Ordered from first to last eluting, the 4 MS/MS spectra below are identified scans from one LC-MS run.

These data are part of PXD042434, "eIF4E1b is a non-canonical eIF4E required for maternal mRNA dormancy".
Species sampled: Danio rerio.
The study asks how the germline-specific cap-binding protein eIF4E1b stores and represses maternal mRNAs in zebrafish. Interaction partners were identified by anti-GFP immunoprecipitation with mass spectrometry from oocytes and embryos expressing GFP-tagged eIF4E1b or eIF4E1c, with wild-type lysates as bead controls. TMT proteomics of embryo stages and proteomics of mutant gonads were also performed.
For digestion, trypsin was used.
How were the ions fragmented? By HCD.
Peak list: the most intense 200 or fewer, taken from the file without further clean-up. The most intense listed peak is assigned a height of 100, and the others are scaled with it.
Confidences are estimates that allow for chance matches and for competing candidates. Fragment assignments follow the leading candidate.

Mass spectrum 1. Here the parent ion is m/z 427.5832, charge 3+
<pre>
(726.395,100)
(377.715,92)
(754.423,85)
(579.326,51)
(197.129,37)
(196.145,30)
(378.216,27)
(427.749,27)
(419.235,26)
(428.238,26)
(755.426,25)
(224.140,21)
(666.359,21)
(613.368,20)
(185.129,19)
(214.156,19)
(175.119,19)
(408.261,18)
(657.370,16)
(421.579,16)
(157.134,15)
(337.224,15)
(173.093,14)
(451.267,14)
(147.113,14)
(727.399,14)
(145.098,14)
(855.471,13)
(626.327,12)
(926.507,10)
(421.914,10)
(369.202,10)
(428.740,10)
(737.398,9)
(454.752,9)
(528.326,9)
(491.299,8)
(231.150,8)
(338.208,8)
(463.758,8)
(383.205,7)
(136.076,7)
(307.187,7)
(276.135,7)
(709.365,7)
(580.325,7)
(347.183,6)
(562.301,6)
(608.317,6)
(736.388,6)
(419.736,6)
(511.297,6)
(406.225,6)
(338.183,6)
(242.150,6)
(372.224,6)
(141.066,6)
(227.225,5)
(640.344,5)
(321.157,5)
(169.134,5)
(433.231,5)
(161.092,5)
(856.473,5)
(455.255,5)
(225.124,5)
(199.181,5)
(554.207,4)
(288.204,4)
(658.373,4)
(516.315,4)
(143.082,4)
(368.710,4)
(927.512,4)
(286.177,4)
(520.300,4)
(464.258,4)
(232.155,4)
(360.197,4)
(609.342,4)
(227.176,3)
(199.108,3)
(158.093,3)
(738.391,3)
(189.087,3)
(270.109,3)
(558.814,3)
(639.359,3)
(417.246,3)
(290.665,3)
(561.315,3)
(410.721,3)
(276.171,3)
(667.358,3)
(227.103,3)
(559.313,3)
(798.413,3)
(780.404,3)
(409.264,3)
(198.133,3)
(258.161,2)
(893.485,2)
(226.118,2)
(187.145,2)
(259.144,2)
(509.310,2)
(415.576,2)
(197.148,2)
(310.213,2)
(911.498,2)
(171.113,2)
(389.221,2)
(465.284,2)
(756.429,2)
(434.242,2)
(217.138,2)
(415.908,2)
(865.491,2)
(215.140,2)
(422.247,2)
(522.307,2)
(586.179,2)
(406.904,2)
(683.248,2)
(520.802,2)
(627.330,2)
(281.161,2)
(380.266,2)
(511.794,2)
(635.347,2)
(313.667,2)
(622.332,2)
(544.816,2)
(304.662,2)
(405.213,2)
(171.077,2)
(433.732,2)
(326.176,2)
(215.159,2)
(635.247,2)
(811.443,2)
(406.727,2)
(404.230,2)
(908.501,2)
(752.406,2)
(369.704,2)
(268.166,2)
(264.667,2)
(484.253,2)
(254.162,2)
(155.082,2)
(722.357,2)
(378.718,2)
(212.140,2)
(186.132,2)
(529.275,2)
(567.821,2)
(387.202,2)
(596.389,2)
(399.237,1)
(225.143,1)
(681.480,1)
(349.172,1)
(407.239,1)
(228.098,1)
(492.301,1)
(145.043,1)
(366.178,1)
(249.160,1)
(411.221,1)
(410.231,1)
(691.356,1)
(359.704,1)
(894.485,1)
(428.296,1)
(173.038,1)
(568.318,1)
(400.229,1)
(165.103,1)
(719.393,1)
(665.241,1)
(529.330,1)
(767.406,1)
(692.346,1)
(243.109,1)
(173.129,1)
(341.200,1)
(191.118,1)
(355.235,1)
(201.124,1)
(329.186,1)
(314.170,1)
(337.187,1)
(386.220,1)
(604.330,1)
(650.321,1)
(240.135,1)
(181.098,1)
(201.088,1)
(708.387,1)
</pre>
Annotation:
- y6++, 377.715
- y6+, 754.423
- y6++ isotope, 378.216
- y7-H2O++, 419.235
- y6+ isotope, 755.426
- b2-H2O+, 224.140
- internal LA, 185.129
- a2+, 214.156
- b4-H2O+, 408.261
- y5+, 657.370
- p-H2O+++, 421.579
- internal LA-CO, 157.134
- b3-H2O+, 337.224
- internal AT, 173.093
- y1+, 147.113
- internal AT-CO, 145.098
- y7+, 855.471
- y8+, 926.507
- p-H2O+++ isotope, 421.914
- y6-NH3++, 369.202
- y6-NH3+, 737.398
- y8-H2O++, 454.752
- y4+, 528.326
- b3-NH3+, 338.208
- y8++, 463.758
- internal PER, 383.205
- internal PERPQ, 608.317
- b7-NH3+, 736.388
- y7-H2O++ isotope, 419.736
- y4-NH3+, 511.297
- b2+, 242.150
- y3+, 372.224
- y5-NH3+, 640.344
- y7+ isotope, 856.473
- y8-H2O++ isotope, 455.255
- b2-NH3+, 225.124
- internal LL-CO, 199.181
- y5+ isotope, 658.373
- y6-H2O++, 368.710
- y8+ isotope, 927.512
- internal LAT, 286.177
- y9++, 520.300
- y8++ isotope, 464.258
- internal LL, 227.176
- internal TP, 199.108
- b10-H2O++, 558.814
- y5-H2O+, 639.359
- internal PE, 227.103
- b10-H2O++ isotope, 559.313
- b4-H2O+ isotope, 409.264
- internal PQ, 226.118
- b5-H2O+, 509.310
- internal TP-CO, 171.113
- y6+ 2nd isotope, 756.429
- p-H2O+++ 2nd isotope, 422.247
- y9++ isotope, 520.802
- a2+ isotope, 215.159
- y8-H2O+, 908.501
- y6-NH3++ isotope, 369.704
- internal LAT-H2O, 268.166
- y4++, 264.667
- internal TPER, 484.253
- internal RP, 254.162
- internal AT-H2O, 155.082
- y6++ 2nd isotope, 378.718
- internal LA isotope, 186.132
- b10++, 567.821
- b2-H2O+ isotope, 225.143
- b10++ isotope, 568.318
- y4+ isotope, 529.330
- b3+, 355.235
- y5++, 329.186
- internal TP-H2O, 181.098
Matches:
1. QLLATPERPQK - near certain

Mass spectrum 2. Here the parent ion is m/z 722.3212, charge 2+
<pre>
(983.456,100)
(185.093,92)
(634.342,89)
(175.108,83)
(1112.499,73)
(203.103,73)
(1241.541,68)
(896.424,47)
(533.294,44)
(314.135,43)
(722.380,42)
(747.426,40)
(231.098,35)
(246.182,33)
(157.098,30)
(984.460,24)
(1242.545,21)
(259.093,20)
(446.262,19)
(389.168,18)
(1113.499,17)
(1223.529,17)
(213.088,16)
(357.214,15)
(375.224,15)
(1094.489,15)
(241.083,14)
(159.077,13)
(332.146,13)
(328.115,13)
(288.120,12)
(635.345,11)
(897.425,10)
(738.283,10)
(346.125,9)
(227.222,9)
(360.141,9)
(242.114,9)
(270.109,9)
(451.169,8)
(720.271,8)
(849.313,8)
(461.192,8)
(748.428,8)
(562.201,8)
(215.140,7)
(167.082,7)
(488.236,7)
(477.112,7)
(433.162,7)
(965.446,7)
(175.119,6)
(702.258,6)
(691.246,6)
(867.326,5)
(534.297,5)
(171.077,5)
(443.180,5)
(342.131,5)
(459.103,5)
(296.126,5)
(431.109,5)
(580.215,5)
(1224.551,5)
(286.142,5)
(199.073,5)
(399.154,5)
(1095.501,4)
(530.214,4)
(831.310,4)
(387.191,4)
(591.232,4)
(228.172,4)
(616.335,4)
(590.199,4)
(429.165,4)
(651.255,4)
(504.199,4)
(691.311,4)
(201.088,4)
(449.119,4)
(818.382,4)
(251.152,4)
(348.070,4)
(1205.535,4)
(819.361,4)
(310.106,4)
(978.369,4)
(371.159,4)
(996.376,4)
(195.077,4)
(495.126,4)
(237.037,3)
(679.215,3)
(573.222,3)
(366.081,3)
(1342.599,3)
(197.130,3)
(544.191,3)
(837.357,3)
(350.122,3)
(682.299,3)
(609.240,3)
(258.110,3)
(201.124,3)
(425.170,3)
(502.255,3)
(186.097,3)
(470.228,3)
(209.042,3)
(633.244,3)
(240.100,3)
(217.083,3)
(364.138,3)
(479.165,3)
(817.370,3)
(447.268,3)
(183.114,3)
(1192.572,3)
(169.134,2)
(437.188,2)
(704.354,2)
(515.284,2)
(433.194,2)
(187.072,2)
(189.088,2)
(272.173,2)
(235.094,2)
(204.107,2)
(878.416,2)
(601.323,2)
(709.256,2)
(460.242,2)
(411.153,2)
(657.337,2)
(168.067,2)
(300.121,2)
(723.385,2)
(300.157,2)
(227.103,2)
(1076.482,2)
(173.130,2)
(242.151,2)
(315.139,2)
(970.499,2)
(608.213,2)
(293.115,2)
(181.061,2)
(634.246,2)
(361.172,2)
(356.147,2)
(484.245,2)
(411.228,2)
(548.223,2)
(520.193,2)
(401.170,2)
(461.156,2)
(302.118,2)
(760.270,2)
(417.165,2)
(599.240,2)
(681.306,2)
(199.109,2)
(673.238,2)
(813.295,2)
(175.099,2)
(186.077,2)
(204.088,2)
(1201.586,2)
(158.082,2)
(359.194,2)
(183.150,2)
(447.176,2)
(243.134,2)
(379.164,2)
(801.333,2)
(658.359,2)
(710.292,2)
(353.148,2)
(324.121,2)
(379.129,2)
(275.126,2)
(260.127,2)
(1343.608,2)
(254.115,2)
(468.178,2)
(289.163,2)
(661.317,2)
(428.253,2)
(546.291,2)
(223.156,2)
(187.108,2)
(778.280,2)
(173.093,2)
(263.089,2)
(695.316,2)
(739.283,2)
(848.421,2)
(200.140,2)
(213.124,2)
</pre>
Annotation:
- y9+, 983.456
- b2-H2O+, 185.093
- y6+, 634.342
- a2+, 175.108
- y10+, 1112.499
- b2+, 203.103
- y11+, 1241.541
- y8+, 896.424
- y5+, 533.294
- b3-H2O+, 314.135
- y7+, 747.426
- internal TE, 231.098
- y2+, 246.182
- y9+ isotope, 984.460
- y11+ isotope, 1242.545
- internal EE, 259.093
- y4+, 446.262
- internal TSAE, 389.168
- y10+ isotope, 1113.499
- y11-H2O+, 1223.529
- internal TE-H2O, 213.088
- y3-H2O+, 357.214
- y3+, 375.224
- y10-H2O+, 1094.489
- internal EE-H2O, 241.083
- internal SA, 159.077
- b3+, 332.146
- internal EES-H2O, 328.115
- internal SAE, 288.120
- y6+ isotope, 635.345
- y8+ isotope, 897.425
- internal EES, 346.125
- internal TEE, 360.141
- internal TSA-H2O, 242.114
- internal SAE-H2O, 270.109
- internal SC[+45.9877]IT, 451.169
- b4+, 461.192
- y7+ isotope, 748.428
- internal IT, 215.140
- y9-H2O+, 965.446
- y5+ isotope, 534.297
- internal TS-H2O, 171.077
- b4-H2O+, 443.180
- internal TEE-H2O, 342.131
- internal ES-H2O, 199.073
- y10-H2O+ isotope, 1095.501
- b5-H2O+, 530.214
- internal SAEV, 387.191
- y2-H2O+, 228.172
- y6-H2O+, 616.335
- internal AE, 201.088
- internal ESC[+45.9877]-H2O, 348.070
- internal EESC[+45.9877], 495.126
- internal SC[+45.9877], 237.037
- b6-H2O+, 679.215
- internal ESC[+45.9877], 366.081
- y12+, 1342.599
- internal IT-H2O, 197.130
- internal SC[+45.9877]I, 350.122
- b2-H2O+ isotope, 186.097
- internal SC[+45.9877]-CO, 209.042
- internal ES, 217.083
- internal C[+45.9877]IT, 364.138
- internal ESC[+45.9877]I, 479.165
- y4+ isotope, 447.268
- y5-H2O+, 515.284
- a4+, 433.194
- internal TS, 189.088
- internal C[+45.9877]I-CO, 235.094
- b2+ isotope, 204.107
- y8-H2O+, 878.416
- internal AEV, 300.157
- b3-H2O+ isotope, 315.139
- b5+, 548.223
- internal TEES, 447.176
- internal TSA, 260.127
- y12+ isotope, 1343.608
- y4-H2O+, 428.253
- internal AE-CO, 173.093
- internal C[+45.9877]I, 263.089
Matches:
1. TTEESC[+45.9877]ITSAEVK - very likely

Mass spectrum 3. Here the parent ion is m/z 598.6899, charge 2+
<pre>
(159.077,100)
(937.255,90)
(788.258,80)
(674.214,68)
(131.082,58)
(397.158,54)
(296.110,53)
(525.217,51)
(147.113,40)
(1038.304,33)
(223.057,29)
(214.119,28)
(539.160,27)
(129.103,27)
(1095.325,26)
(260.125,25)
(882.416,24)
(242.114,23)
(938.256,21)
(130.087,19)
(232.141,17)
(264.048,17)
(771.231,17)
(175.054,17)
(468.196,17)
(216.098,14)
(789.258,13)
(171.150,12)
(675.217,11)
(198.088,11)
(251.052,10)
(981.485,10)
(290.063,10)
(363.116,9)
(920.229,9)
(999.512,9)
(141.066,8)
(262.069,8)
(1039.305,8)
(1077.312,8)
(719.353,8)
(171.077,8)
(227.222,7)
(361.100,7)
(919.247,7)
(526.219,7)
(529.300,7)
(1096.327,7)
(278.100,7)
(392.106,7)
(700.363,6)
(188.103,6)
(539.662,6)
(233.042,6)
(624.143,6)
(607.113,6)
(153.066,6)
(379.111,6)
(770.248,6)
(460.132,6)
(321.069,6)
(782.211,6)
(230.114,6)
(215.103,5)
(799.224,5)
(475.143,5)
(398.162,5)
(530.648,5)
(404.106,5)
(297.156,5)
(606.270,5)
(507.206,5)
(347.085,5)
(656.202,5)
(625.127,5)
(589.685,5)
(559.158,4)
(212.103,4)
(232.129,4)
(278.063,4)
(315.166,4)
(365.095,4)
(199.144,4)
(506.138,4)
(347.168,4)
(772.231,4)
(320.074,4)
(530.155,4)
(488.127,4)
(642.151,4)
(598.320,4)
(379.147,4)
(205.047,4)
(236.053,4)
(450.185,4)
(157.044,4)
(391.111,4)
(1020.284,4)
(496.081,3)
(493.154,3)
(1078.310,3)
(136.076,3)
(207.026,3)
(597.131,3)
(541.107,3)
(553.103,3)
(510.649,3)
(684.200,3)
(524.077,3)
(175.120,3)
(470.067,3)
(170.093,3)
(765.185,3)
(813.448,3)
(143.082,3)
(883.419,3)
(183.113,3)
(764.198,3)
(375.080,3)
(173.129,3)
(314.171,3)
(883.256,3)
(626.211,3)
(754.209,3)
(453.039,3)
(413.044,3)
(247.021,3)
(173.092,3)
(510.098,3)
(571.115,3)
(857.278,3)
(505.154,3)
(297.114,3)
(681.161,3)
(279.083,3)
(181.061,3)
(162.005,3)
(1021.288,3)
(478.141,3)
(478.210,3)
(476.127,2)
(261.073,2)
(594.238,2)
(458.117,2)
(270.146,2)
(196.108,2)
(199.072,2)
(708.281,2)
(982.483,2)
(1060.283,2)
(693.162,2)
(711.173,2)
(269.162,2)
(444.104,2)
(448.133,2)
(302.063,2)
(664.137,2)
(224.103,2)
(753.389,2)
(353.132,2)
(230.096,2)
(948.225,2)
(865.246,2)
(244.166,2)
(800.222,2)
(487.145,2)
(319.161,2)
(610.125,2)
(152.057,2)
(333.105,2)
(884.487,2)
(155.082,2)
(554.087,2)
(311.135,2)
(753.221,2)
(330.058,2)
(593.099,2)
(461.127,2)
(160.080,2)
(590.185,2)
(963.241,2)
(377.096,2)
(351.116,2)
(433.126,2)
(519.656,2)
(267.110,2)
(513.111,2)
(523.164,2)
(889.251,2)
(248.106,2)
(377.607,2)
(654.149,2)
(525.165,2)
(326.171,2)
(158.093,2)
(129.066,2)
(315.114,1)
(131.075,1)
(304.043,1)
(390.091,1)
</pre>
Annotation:
- b2+, 159.077
- y8+, 937.255
- y7+, 788.258
- y6+, 674.214
- a2+, 131.082
- y3+, 397.158
- y2+, 296.110
- y5+, 525.217
- y1+, 147.113
- y9+, 1038.304
- internal TC[+45.9877]-CO, 223.057
- y10-H2O++, 539.160
- y1-H2O+, 129.103
- y10+, 1095.325
- b3+, 260.125
- b3-H2O+, 242.114
- y8+ isotope, 938.256
- y1-NH3+, 130.087
- internal C[+45.9877]N, 264.048
- y7-NH3+, 771.231
- y4+, 468.196
- y7+ isotope, 789.258
- y6+ isotope, 675.217
- internal TC[+45.9877], 251.052
- y8-NH3+, 920.229
- b2-H2O+, 141.066
- y9+ isotope, 1039.305
- y10-H2O+, 1077.312
- y8-H2O+, 919.247
- y5+ isotope, 526.219
- y10+ isotope, 1096.327
- y2-H2O+, 278.100
- internal NC[+45.9877]GA, 392.106
- y10-H2O++ isotope, 539.662
- internal TC[+45.9877]-H2O, 233.042
- internal C[+45.9877]GAT, 379.111
- y7-H2O+, 770.248
- internal NC[+45.9877]G, 321.069
- b8-H2O+, 782.211
- internal GAT, 230.114
- y3+ isotope, 398.162
- y5-H2O+, 507.206
- internal TC[+45.9877]N-H2O, 347.085
- y6-H2O+, 656.202
- p-H2O++, 589.685
- internal GAT-H2O, 212.103
- a3+, 232.129
- internal C[+45.9877]GA, 278.063
- internal TC[+45.9877]N, 365.095
- b5-NH3+, 506.138
- y7-NH3+ isotope, 772.231
- y3-H2O+, 379.147
- internal C[+45.9877]N-CO, 236.053
- y4-H2O+, 450.185
- b4-H2O+, 391.111
- y9-H2O+, 1020.284
- y10-H2O+ isotope, 1078.310
- internal C[+45.9877]G, 207.026
- y9-H2O++, 510.649
- internal C[+45.9877]NC[+45.9877]G, 470.067
- b9-H2O+, 883.256
- internal C[+45.9877]NC[+45.9877], 413.044
- internal AT, 173.092
- b5-H2O+, 505.154
- y2+ isotope, 297.114
- y2-NH3+, 279.083
- y9-H2O+ isotope, 1021.288
- b7-H2O+, 711.173
- internal AT-H2O, 155.082
- b2+ isotope, 160.080
- p-H2O++ isotope, 590.185
- y9++, 519.656
- b5+, 523.164
- b6-H2O+, 654.149
- internal GA, 129.066
Matches:
1. TGTC[+45.9877]NC[+45.9877]GATC[+45.9877]K - very likely

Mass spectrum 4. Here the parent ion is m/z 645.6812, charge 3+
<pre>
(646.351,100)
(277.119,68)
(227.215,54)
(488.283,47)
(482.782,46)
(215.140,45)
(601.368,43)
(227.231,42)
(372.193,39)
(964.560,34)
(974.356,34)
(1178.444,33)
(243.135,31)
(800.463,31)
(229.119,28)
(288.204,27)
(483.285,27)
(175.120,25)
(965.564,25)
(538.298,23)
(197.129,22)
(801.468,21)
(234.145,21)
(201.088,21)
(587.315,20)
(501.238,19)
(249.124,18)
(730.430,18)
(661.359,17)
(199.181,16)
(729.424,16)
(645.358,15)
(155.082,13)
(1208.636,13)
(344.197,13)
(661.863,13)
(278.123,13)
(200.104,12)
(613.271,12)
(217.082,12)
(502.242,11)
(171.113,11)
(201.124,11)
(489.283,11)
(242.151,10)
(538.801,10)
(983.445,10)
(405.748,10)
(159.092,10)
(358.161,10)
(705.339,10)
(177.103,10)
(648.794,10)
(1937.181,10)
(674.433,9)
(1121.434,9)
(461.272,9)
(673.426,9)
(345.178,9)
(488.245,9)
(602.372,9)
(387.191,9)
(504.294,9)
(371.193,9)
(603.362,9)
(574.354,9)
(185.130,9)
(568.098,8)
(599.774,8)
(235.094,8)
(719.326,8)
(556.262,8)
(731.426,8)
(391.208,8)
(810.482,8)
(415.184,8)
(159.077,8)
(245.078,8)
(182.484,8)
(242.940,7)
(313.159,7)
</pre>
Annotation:
- y9++, 482.782
- b3+, 372.193
- y9+, 964.560
- y9++ isotope, 483.285
- y9+ isotope, 965.564
- y10-H2O++, 538.298
- a2+, 197.129
- y2+, 234.145
- b4+, 501.238
- y12++, 661.359
- y11+, 1208.636
- a3+, 344.197
- y12++ isotope, 661.863
- b4+ isotope, 502.242
- y10-H2O++ isotope, 538.801
- y7++, 405.748
- internal LDE, 358.161
- y4+, 461.272
- y6+, 673.426
- y3-NH3+, 345.178
- internal PGHVL, 504.294
- internal PGHVLV, 603.362
- y5+, 574.354
- internal PGHV, 391.208
- y7+, 810.482
Matches:
1. [Gln->pyro-Glu]-QIFEILDEPGHVLVQSK - near certain